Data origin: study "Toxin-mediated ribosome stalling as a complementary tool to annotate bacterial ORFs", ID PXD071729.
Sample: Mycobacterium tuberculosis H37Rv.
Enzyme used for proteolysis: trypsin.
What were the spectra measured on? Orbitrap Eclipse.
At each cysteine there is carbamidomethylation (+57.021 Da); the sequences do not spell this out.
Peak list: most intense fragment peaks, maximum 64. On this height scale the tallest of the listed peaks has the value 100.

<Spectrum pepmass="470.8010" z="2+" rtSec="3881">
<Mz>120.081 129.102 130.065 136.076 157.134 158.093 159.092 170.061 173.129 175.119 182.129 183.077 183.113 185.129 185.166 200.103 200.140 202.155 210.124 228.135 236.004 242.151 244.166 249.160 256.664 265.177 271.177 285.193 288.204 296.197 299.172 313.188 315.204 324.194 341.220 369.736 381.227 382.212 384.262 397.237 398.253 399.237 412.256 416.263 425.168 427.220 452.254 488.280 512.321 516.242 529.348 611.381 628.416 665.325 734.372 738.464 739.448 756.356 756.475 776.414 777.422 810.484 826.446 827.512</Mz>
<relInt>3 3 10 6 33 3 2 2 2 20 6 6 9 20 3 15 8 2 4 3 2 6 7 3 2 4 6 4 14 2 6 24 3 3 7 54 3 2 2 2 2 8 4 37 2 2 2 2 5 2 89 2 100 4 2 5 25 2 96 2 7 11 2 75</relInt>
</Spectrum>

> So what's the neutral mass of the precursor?
Evaluating 2 × (m/z − 1.00728) gives 939.587 Da.

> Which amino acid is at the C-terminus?
Arginine (R).

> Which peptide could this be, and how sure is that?
1) IAQVIQIR, probability 99%

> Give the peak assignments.
175.119 = y1 | 288.204 = y2 | 416.263 = y3 | 529.348 = y4 | 265.177 = y4²⁺ | 628.416 = y5 | 756.475 = y6 | 827.512 = y7 | 185.129 = b2 | 313.188 = b3 | 412.256 = b4 | 158.093 = y1-NH3 | 271.177 = y2-NH3 | 398.253 = y3-H2O | 399.237 = y3-NH3 | 512.321 = y4-NH3 | 256.664 = y4-NH3²⁺ | 739.448 = y6-NH3 | 810.484 = y7-NH3 | 157.134 = a2 | 285.193 = a3 | 384.262 = a4 | 200.103 = int(AQ) | 200.140 = int(QV-CO) | 228.135 = int(QV) | 242.151 = int(IQ) | 299.172 = int(AQV) | 341.220 = int(QVI)

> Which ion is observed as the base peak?
The peak at m/z 628.416 comes from y5, that is, the last 5 residues (VIQIR), charge 1+.

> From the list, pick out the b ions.
b2, b3 and b4.

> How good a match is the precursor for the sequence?
With a calculated m/z of 470.8006, the error comes to +1.0 ppm.

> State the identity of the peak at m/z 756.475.
The ion y6 accounts for m/z 756.475: the last 6 residues (QVIQIR), charge 1+.